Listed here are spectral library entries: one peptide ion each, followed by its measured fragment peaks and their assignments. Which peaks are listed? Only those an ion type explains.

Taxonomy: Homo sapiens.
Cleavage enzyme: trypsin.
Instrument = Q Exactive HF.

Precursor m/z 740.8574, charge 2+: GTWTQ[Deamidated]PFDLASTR
120.08,43 "imm F";
159.08,9 "b2";
159.09,63 "imm W";
175.12,25 "y1";
185.13,7 "int(LA)";
201.12,13 "int(DL-CO)";
229.12,7 "int(DL)";
300.15,8 "int(DLA)";
360.15,7 "int(PFD)";
428.19,10 "b4-H2O";
453.74,7 "y8++";
547.32,20 "y5";
906.47,100 "y8";
1035.51,19 "y9";
1136.55,17 "y10"
Reliability: almost certain